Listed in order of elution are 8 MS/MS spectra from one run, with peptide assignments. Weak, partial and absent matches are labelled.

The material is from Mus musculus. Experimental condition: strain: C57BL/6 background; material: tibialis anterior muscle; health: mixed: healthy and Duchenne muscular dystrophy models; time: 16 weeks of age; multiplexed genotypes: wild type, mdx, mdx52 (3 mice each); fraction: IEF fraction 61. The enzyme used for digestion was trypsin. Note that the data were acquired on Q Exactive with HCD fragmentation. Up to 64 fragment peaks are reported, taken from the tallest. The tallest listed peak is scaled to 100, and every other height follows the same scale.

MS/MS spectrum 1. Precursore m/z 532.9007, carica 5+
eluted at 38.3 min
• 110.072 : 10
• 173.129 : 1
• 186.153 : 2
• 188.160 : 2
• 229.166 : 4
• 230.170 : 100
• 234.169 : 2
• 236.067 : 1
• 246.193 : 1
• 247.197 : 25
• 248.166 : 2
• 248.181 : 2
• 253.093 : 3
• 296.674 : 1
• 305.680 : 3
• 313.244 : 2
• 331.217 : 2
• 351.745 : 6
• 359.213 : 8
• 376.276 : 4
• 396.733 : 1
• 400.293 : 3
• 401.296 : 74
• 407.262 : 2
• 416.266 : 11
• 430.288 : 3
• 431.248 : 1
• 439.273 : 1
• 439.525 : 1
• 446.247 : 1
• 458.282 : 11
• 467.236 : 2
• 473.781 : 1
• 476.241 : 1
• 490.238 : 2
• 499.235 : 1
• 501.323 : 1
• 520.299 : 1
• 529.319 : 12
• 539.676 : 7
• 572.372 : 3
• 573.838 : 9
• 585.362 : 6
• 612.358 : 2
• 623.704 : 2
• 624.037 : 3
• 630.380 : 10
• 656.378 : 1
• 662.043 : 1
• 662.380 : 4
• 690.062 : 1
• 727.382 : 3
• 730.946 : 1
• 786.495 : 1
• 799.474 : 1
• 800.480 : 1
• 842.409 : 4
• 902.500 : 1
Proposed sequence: [TMT6plex]-EVAM[Oxidation]DDHK[TMT6plex]LSLDELGRK[TMT6plex] as its M+1 isotope, probability 0.90 or [TMT6plex]-EVAMDDH[Oxidation]K[TMT6plex]LSLDELGRK[TMT6plex] as its M+1 isotope, probability 0.05
The site of the modification is ambiguous.
Matched intensity: 60%
Protein's organism: Mus musculus
Measured neutral mass: 2659.467 Da (M+1 peak)
Fragment assignments for the first candidate:
| m/z | ion |
|---|---|
| 376.276 | y1 |
| 351.745 | y4++ |
| 416.266 | y5++ |
| 473.781 | y6++ |
| 573.838 | y8++ |
| 630.380 | y9++ |
| 539.676 | y10+++ |
| 585.362 | y11+++ |
| 623.704 | y12+++ |
| 662.043 | y13+++ |
| 359.213 | b1 |
| 458.282 | b2 |
| 529.319 | b3 |
| 572.372 | y3-NH3 |
| 407.262 | y5-H2O++ |
| 612.358 | b4-CH4SO |
| 727.382 | b5-CH4SO |
| 842.409 | b6-CH4SO |
| 331.217 | a1 |
| 430.288 | a2 |
| 501.323 | a3 |
| 110.072 | immonium H |
| 230.170 | tag ion |
| 624.037 | y12+++ iso1 |
| 662.380 | y13+++ iso1 |

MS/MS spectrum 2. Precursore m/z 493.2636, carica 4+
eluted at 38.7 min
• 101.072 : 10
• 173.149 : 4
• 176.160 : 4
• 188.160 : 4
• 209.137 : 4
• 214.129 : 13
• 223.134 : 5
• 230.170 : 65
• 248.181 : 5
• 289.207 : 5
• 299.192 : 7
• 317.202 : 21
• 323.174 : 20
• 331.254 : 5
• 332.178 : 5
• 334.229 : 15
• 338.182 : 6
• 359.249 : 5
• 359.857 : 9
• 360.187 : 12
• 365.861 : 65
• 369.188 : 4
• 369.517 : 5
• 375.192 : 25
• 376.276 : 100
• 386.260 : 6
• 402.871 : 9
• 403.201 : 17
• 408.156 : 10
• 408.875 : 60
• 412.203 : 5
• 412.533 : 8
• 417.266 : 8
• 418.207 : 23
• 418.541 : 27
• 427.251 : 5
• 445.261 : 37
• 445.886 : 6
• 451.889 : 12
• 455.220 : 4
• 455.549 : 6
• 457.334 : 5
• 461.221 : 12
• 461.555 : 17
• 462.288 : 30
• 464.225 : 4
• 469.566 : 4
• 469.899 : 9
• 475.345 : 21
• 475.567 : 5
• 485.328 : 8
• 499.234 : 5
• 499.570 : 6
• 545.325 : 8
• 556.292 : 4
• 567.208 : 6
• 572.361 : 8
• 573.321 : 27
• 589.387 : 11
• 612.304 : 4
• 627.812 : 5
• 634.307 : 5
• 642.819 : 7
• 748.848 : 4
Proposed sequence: [TMT6plex]-SQQLSALQEENVK[TMT6plex] plus a calcium ion in place of two protons (+37.947 Da), site not determined, probability 0.90
Protein's organism: Mus musculus
Measured neutral mass: 1969.025 Da
Fragment assignments:
| m/z | ion |
|---|---|
| 376.276 | y1 |
| 475.345 | y2 |
| 589.387 | y3 |
| 642.819 | y9++ |
| 317.202 | b1 |
| 445.261 | b2 |
| 573.321 | b3 |
| 359.249 | y1-NH3 |
| 457.334 | y2-H2O |
| 572.361 | y3-NH3 |
| 634.307 | y9-NH3++ |
| 427.251 | b2-H2O |
| 556.292 | b3-NH3 |
| 289.207 | a1 |
| 417.266 | a2 |
| 545.325 | a3 |
| 101.072 | immonium Q |
| 230.170 | tag ion |

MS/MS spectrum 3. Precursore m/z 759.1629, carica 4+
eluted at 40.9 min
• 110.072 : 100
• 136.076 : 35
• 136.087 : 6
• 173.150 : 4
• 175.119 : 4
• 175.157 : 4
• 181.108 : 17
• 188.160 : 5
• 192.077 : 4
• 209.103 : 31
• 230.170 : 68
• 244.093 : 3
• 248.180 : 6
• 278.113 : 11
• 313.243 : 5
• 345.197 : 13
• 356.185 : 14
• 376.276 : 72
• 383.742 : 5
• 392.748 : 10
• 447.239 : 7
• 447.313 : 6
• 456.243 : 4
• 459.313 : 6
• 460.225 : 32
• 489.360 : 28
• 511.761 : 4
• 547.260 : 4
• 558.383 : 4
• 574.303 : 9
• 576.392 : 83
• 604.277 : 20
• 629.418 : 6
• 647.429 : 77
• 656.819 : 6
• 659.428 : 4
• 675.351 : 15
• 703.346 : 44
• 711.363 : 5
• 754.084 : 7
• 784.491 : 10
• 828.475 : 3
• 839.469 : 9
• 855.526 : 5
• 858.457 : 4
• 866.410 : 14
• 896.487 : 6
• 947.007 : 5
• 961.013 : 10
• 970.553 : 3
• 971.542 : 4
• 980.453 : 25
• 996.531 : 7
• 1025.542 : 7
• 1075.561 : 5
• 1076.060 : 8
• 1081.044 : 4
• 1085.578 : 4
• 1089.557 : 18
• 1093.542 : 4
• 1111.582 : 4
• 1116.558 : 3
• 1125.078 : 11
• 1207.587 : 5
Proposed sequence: [TMT6plex]-DDSGVYNINLK[TMT6plex]NEAGEAHASIK[TMT6plex] as its M+1 isotope, probability 0.99
Matched intensity: 84%
Protein's organism: Mus musculus
Measured neutral mass: 3032.622 Da (M+1 peak)
Fragment assignments:
| m/z | ion |
|---|---|
| 376.276 | y1 |
| 489.360 | y2 |
| 576.392 | y3 |
| 647.429 | y4 |
| 784.491 | y5 |
| 392.748 | y5++ |
| 855.526 | y6 |
| 970.553 | y14++ |
| 345.197 | b1 |
| 460.225 | b2 |
| 547.260 | b3 |
| 604.277 | b4 |
| 703.346 | b5 |
| 866.410 | b6 |
| 980.453 | b7 |
| 1093.542 | b8 |
| 1207.587 | b9 |
| 839.469 | b11++ |
| 896.487 | b12++ |
| 961.013 | b13++ |
| 996.531 | b14++ |
| 1089.557 | b16++ |
| 1125.078 | b17++ |
| 558.383 | y3-H2O |
| 629.418 | y4-H2O |
| 383.742 | y5-H2O++ |
| 1081.044 | b16-NH3++ |
| 1116.558 | b17-NH3++ |
| 675.351 | a5 |
| 181.108 | int(AH-CO) |
| 209.103 | int(AH) |
| 244.093 | int(NE) |
| 278.113 | int(YN) |
| 110.072 | immonium H |
| 136.076 | immonium Y |
| 230.170 | tag ion |

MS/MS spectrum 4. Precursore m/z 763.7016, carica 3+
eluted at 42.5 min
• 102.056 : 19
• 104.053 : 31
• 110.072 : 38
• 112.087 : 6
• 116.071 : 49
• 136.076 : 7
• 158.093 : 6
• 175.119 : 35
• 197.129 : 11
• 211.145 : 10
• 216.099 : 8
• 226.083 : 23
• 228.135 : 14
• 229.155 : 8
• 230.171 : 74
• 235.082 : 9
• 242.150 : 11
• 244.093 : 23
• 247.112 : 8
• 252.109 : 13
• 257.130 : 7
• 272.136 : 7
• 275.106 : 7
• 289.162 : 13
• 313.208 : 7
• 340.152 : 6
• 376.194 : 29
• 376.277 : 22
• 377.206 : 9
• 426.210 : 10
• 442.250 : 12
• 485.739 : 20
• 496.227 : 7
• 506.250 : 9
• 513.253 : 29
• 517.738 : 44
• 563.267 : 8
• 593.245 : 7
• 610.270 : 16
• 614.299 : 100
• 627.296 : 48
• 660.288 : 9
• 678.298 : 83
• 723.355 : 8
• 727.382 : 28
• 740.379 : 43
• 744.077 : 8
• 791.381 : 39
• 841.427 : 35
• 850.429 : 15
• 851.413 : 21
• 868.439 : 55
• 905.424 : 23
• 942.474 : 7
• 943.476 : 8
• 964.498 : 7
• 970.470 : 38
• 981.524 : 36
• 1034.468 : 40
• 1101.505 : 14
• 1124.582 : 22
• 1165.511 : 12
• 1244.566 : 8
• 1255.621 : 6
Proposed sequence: [TMT6plex]-M[Oxidation]EGDLNEME[Methyl]IQLNHSNR, probability 0.90
Matched intensity: 84%
Measured neutral mass: 2288.083 Da
Fragment assignments:
| m/z | ion |
|---|---|
| 175.119 | y1 |
| 289.162 | y2 |
| 376.194 | y3 |
| 513.253 | y4 |
| 257.130 | y4++ |
| 627.296 | y5 |
| 740.379 | y6 |
| 868.439 | y7 |
| 981.524 | y8 |
| 1124.582 | y9 |
| 1255.621 | y10 |
| 377.206 | b1 |
| 506.250 | b2 |
| 563.267 | b3 |
| 678.298 | b4 |
| 791.381 | b5 |
| 905.424 | b6 |
| 1034.468 | b7 |
| 1165.511 | b8 |
| 158.093 | y1-NH3 |
| 272.136 | y2-NH3 |
| 496.227 | y4-NH3 |
| 610.270 | y5-NH3 |
| 723.355 | y6-NH3 |
| 850.429 | y7-H2O |
| 851.413 | y7-NH3 |
| 426.210 | y7-NH3++ |
| 964.498 | y8-NH3 |
| 442.250 | b2-CH4SO |
| 614.299 | b4-CH4SO |
| 660.288 | b4-H2O |
| 727.382 | b5-CH4SO |
| 841.427 | b6-CH4SO |
| 970.470 | b7-CH4SO |
| 1101.505 | b8-CH4SO |
| 1244.566 | b9-CH4SO |
| 216.099 | int(NE-CO) |
| 226.083 | int(NE-H2O) |
| 228.135 | int(LN) |
| 242.150 | int(IQ) |
| 244.093 | int(NE) |
| 247.112 | int(ME[Methyl]-CO) |
| 252.109 | int(NH) |
| 275.106 | int(ME[Methyl]) |
| 102.056 | immonium E |
| 104.053 | immonium M |
| 110.072 | immonium H |
| 112.087 | immonium R-NH3 |
| 230.171 | tag ion |

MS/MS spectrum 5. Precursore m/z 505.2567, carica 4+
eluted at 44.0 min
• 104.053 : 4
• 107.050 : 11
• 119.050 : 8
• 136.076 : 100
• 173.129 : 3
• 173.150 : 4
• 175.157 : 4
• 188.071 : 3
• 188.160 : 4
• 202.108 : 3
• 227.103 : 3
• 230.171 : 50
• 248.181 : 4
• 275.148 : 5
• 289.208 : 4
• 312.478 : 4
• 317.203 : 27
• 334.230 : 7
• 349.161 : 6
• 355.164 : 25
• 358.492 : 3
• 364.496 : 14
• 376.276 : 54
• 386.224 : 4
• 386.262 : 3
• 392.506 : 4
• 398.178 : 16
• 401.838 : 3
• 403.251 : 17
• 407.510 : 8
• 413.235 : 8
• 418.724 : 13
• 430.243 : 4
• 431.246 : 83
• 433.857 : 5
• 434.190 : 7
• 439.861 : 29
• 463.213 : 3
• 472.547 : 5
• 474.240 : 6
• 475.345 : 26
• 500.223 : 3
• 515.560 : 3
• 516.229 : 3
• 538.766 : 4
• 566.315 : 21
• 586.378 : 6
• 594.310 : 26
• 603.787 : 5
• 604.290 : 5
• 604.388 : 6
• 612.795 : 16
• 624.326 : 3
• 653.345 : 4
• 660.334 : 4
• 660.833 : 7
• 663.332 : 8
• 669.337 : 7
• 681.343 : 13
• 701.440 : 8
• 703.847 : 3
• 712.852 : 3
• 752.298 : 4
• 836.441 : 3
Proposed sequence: no confident match
Measured neutral mass: 2016.998 Da

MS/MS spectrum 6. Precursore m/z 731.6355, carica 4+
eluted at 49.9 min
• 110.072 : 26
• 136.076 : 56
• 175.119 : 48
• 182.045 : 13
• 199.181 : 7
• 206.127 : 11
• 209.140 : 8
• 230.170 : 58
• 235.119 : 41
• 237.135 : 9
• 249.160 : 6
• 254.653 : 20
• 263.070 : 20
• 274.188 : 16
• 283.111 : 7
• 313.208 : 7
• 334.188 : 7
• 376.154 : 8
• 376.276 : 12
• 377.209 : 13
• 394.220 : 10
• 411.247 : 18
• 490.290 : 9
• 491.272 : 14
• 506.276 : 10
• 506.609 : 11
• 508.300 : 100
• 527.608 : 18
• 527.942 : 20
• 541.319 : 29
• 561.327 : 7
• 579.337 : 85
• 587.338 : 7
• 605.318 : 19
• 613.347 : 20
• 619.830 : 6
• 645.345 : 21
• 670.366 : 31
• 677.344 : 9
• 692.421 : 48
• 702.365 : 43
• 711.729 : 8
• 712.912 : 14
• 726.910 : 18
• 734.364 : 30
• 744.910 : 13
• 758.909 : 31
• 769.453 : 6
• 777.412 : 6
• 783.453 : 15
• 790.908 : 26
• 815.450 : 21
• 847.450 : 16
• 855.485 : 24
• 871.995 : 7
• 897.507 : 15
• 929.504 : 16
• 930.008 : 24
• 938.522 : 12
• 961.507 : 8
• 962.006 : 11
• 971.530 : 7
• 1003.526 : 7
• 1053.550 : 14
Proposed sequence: [TMT6plex]-M[Dioxidation]LDEMK[TMT6plex]DNLLLDM[Oxidation]YLAPHVR, probability 0.80 or [TMT6plex]-MLDEM[Dioxidation]K[TMT6plex]DNLLLDM[Oxidation]YLAPHVR, probability 0.10
The site of the modification is ambiguous.
Protein's organism: Mus musculus
Measured neutral mass: 2922.513 Da
Fragment assignments for the first candidate:
| m/z | ion |
|---|---|
| 175.119 | y1 |
| 274.188 | y2 |
| 411.247 | y3 |
| 206.127 | y3++ |
| 508.300 | y4 |
| 254.653 | y4++ |
| 579.337 | y5 |
| 692.421 | y6 |
| 855.485 | y7 |
| 605.318 | y18++++ |
| 619.830 | b6++ |
| 677.344 | b7++ |
| 734.364 | b8++ |
| 790.908 | b9++ |
| 847.450 | b10++ |
| 961.507 | b12++ |
| 394.220 | y3-NH3 |
| 490.290 | y4-H2O |
| 491.272 | y4-NH3 |
| 938.522 | y8-CH4SO |
| 1053.550 | y9-CH4SO |
| 777.412 | y13-NH3++ |
| 209.140 | int(HV-CO) |
| 235.119 | int(PH) |
| 237.135 | int(HV) |
| 263.070 | int(DM[Oxidation]) |
| 334.188 | int(PHV) |
| 376.154 | int(LDM[Oxidation]) |
| 587.338 | int(K[TMT6plex]DN) |
| 110.072 | immonium H |
| 136.076 | immonium Y |
| 230.170 | tag ion |
| 962.006 | b12++ iso1 |

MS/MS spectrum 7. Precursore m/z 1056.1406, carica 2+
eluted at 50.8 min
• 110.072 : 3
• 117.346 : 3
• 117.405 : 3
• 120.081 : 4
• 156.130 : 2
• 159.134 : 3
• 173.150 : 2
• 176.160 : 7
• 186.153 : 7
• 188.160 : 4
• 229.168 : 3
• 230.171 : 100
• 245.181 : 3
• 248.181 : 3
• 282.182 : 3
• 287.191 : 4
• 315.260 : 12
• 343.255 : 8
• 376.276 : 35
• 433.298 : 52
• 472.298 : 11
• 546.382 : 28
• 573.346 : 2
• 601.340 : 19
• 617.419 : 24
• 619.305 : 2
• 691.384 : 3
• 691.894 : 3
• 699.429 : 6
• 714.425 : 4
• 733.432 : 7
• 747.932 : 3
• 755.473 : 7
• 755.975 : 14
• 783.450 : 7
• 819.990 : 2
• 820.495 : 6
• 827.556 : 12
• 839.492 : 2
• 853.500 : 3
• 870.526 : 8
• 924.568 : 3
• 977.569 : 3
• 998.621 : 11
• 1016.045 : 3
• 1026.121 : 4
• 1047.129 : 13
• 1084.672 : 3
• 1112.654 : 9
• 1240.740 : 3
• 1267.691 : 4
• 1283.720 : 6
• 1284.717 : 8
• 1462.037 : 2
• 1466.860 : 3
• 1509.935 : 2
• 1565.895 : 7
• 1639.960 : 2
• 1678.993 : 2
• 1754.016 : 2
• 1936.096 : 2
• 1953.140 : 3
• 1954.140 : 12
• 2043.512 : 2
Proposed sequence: [TMT6plex]-IEEIRLEGNPIALGK[TMT6plex] as its M+1 isotope, probability 0.99
Matched intensity: 75%
Protein's organism: Mus musculus
Measured neutral mass: 2110.267 Da (M+1 peak)
Fragment assignments:
| m/z | ion |
|---|---|
| 376.276 | y1 |
| 433.298 | y2 |
| 546.382 | y3 |
| 617.419 | y4 |
| 827.556 | y6 |
| 998.621 | y8 |
| 1240.740 | y10 |
| 1509.935 | y12 |
| 755.473 | y12++ |
| 819.990 | y13++ |
| 343.255 | b1 |
| 472.298 | b2 |
| 601.340 | b3 |
| 714.425 | b4 |
| 870.526 | b5 |
| 1112.654 | b7 |
| 1283.720 | b9 |
| 839.492 | b13++ |
| 924.568 | y7-NH3 |
| 853.500 | b5-NH3 |
| 315.260 | a1 |
| 573.346 | a3 |
| 1047.129 | precursor-NH3++ |
| 282.182 | int(PIA) |
| 230.171 | tag ion |
| 755.975 | y12++ iso1 |
| 820.495 | y13++ iso1 |
| 1284.717 | b9 iso1 |

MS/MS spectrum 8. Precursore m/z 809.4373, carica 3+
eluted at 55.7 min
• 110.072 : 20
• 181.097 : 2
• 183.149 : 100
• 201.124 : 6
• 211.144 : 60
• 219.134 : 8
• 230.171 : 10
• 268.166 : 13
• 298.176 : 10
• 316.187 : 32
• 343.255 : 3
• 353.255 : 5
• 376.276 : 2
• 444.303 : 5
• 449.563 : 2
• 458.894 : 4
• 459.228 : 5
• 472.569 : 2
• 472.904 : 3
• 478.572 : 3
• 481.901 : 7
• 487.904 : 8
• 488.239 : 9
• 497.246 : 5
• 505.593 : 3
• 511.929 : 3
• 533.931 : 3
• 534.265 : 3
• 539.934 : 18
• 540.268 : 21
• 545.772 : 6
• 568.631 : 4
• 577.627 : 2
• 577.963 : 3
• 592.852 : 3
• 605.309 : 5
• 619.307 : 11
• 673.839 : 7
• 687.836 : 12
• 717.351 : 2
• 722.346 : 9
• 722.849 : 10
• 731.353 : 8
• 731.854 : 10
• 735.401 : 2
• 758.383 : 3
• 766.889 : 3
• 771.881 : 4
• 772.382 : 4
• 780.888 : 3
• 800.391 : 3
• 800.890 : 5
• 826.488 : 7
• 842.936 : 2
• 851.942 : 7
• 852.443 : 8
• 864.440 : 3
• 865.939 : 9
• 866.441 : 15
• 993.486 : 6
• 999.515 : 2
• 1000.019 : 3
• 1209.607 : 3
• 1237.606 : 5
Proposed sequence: [TMT6plex]-YRGEEEPFHSVGLPIGLPLS, probability 0.99
Matched intensity: 44%
Protein's organism: Mus musculus
Measured neutral mass: 2425.290 Da
Fragment assignments:
| m/z | ion |
|---|---|
| 219.134 | y2 |
| 316.187 | y3 |
| 735.401 | b4 |
| 864.440 | b5 |
| 993.486 | b6 |
| 497.246 | b6++ |
| 545.772 | b7++ |
| 1237.606 | b8 |
| 619.307 | b8++ |
| 687.836 | b9++ |
| 731.353 | b10++ |
| 780.888 | b11++ |
| 865.939 | b13++ |
| 999.515 | b16++ |
| 201.124 | y2-H2O |
| 298.176 | y3-H2O |
| 488.239 | b6-H2O++ |
| 722.346 | b10-H2O++ |
| 771.881 | b11-H2O++ |
| 800.391 | b12-H2O++ |
| 800.890 | b12-NH3++ |
| 1209.607 | a8 |
| 268.166 | int(GLP) |
| 110.072 | immonium H |
| 230.171 | tag ion |
| 722.849 | b10-H2O++ iso1 |
| 731.854 | b10++ iso1 |
| 772.382 | b11-H2O++ iso1 |
| 866.441 | b13++ iso1 |
| 1000.019 | b16++ iso1 |